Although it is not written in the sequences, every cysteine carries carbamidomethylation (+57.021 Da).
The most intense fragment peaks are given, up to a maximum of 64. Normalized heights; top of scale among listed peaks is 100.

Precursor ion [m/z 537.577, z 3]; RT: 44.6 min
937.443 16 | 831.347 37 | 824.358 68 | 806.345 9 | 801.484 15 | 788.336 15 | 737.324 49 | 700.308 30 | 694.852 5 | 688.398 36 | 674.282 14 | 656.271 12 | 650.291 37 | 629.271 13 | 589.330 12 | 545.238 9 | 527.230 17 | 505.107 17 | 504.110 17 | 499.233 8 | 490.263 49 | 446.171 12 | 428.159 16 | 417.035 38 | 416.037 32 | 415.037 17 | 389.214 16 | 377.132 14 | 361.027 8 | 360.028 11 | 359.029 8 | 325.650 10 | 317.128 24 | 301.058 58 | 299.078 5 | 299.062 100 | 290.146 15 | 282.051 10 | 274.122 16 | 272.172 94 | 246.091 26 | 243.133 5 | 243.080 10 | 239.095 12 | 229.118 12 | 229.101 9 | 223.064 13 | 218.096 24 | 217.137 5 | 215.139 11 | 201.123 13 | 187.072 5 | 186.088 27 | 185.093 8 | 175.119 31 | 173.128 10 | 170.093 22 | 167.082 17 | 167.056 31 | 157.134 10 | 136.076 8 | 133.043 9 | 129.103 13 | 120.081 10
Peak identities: C(cam) immonium 133.043, y1 175.119, b2-18 243.080, y2 290.146, internal MGQ 317.128, y5^2 325.650, y3 389.214, b4-18 428.159, b4 446.171, y4 490.263, b5-18 527.230, b5 545.238, y5 650.291, b6-18 656.271, b6 674.282, y6 737.324, y7-18 806.345, y7 824.358, y8 937.443
Potential peptides:
1. EMGQVEISSCTVDR (99%)
Chemical formula: C63H107N19O26S2
Explained intensity: 32%
Protein's organism: Homo sapiens
Precursor neutral mass: 1609.709 Da

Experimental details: The sample was sourced from Homo sapiens. The sample: strain: A549; material: cells; treatment: TNF-alpha; extract: FLAG-TNF receptor complex pull-down, in-gel digestion; method: SILAC labelling; fraction: 6. Proteolysis was carried out with trypsin. Fragmented by HCD.